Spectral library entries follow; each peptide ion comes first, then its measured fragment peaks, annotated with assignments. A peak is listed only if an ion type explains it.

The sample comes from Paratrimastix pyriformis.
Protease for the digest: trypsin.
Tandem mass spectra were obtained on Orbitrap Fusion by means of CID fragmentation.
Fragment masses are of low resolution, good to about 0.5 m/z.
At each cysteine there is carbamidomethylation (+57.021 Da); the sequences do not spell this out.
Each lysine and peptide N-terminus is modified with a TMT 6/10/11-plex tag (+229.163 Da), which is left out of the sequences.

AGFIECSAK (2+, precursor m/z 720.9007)
(273.21, 144) [a1] (301.31, 232) [b1] (330.32, 36) [a2]
(358.23, 233) [b2] (376.34, 402) [y1] (447.28, 221) [y2]
(477.25, 364) [a3] (505.26, 824) [b3] (506.22, 41) [b3 iso1]
(534.27, 302) [y3] (535.12, 25) [y3 iso1] (590.29, 232) [a4]
(618.34, 734) [b4] (619.35, 61) [b4 iso1] (694.32, 827) [y4]
(711.98, 589) [precursor-H2O^2] (747.35, 634) [b5] (805.31, 113) [y5-H2O]
(823.45, 1000) [y5] (907.48, 265) [b6] (936.66, 676) [y6]
(994.48, 210) [b7] (1037.49, 48) [a8] (1047.48, 64) [b8-H2O]
(1065.49, 277) [b8] (1083.61, 373) [y7] (1084.72, 38) [y7 iso1]
(1140.74, 670) [y8]
Confidence in the match: 0.99

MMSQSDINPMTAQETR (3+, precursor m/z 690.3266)
(276.21, 82) [y2] (361.26, 60) [b1] (405.29, 88) [y3]
(458.33, 172) [y8-H2O^2] (467.25, 704) [y8^2] (524.40, 463) [y9^2]
(533.29, 256) [y4] (560.01, 230) [b8-H2O^2] (568.71, 141) [b8^2]
(604.23, 125) [y5] (617.27, 274) [b9^2] (674.08, 306) [b10-H2O^2]
(705.33, 277) [y6] (706.21, 45) [y6 iso1] (733.40, 111) [b11^2]
(776.43, 53) [b5-H2O] (794.38, 67) [b5] (836.32, 125) [y7]
(909.53, 685) [b6] (933.61, 1000) [y8] (1004.48, 42) [b7-H2O]
(1022.41, 322) [b7] (1047.42, 224) [y9] (1048.34, 55) [y9 iso1]
(1136.65, 340) [b8]
Confidence in the match: 0.99

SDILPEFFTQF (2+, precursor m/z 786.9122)
(276.21, 43) [y2-H2O] (294.22, 61) [y2] (377.16, 41) [y3-H2O]
(378.16, 47) [y3-NH3] (395.21, 106) [y3] (396.31, 14) [y3 iso1]
(432.34, 38) [b2] (524.22, 44) [y4-H2O] (542.19, 116) [y4]
(543.18, 15) [y4 iso1] (545.23, 137) [b3] (640.24, 288) [b4-H2O]
(641.33, 18) [b4-H2O iso1] (658.27, 1000) [b4] (689.26, 108) [y5]
(777.98, 374) [precursor-H2O^2] (884.47, 226) [b6] (915.58, 610) [y7]
(1031.76, 443) [b7] (1178.67, 337) [b8] (1179.49, 49) [b8 iso1]
(1279.71, 182) [b9] (1280.52, 24) [b9 iso1]
Confidence in the match: 0.99

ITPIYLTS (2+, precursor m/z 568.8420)
(207.15, 145) [y2] (483.27, 54) [y4] (559.79, 1000) [precursor-H2O^2]
(654.33, 111) [b4] (817.43, 194) [b5] (930.75, 393) [b6]
Confidence in the match: 0.98

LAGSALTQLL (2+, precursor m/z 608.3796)
(245.17, 297) [y2] (343.25, 180) [b1] (373.23, 111) [y3]
(474.19, 291) [y4] (599.26, 1000) [precursor-H2O^2] (629.28, 191) [b5]
(742.43, 623) [b6] (843.50, 256) [b7] (971.75, 980) [b8]
Confidence in the match: 0.99

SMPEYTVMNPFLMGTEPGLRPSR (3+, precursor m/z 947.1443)
(317.27, 119) [b1] (359.23, 178) [y3] (391.93, 1000) [y7^2]
(420.24, 77) [a2] (448.18, 265) [b2] (498.30, 72) [y4-NH3]
(674.27, 294) [b4] (675.36, 61) [b4 iso1] (765.45, 239) [y7-NH3]
(766.53, 84) [y7-NH3 iso1] (779.56, 315) [y14^2] (782.43, 374) [y7]
(783.51, 82) [y7 iso1] (902.06, 119) [y16^2] (920.47, 181) [b6-H2O]
(921.52, 77) [b6-H2O iso1] (938.32, 181) [b6] (939.13, 68) [b6 iso1]
(1037.53, 251) [b7] (1038.65, 126) [b7 iso1] (1052.59, 203) [y10-NH3]
(1053.46, 110) [y10-NH3 iso1] (1069.52, 83) [y10] (1083.48, 114) [y19^2]
(1168.57, 203) [b8] (1169.51, 147) [b8 iso1] (1196.59, 518) [y21^2]
(1241.13, 64) [b20^2] (1262.20, 92) [y22^2] (1264.63, 83) [b9-H2O]
(1296.67, 95) [y12-NH3] (1297.65, 93) [y12-NH3 iso1]
Confidence in the match: 0.99